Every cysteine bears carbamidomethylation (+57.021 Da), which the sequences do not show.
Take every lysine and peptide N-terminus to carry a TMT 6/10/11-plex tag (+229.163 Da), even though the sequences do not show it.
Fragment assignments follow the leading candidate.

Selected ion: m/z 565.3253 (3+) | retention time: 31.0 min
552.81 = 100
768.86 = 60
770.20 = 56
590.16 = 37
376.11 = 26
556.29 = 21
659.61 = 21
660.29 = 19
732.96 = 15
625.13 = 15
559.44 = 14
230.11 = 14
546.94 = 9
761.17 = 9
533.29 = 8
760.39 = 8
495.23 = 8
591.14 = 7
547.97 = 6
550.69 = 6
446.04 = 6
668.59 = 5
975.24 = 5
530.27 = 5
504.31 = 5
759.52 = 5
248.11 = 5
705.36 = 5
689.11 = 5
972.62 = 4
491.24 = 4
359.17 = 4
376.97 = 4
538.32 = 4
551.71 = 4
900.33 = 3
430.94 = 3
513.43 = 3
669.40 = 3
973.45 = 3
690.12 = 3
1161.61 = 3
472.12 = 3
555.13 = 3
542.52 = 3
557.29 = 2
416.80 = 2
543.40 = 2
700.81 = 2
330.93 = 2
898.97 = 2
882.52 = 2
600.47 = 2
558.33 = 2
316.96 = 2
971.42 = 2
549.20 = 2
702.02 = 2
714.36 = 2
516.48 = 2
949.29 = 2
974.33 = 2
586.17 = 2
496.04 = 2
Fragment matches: 376.11 is y(1), 491.24 is y(2), 590.16 is y(3), 705.36 is y(4), 625.13 is y(7)++, 316.96 is b(1), 446.04 is b(2), 495.23 is b(5)++, 552.81 is b(6)++, 659.61 is b(8)++, 971.42 is b(5)-H2O, 559.44 is parent-H2O+++, 376.97 is y(1) M+1, 591.14 is y(3) M+1
Interpretation: SEGKEDVDK
Reliability: confident, 99%
Modifications: only the fixed ones | Elemental formula: C64[13C]12H127N14[15N]3O25 | Calculated monoisotopic mass: 1692.9503 Da | Mass error: +2.2 ppm | Explained intensity: 42% | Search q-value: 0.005 | Neutral mass: 1692.954 Da

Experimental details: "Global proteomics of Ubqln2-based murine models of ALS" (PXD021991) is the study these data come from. Species listed for the study: Homo sapiens and Mus musculus. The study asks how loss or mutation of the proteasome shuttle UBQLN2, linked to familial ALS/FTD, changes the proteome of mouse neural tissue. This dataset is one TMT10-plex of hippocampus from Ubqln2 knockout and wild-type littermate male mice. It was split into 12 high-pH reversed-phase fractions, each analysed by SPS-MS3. The digesting enzyme was trypsin. The data were collected using CID fragmentation. Fragment tolerance: 0.5 m/z.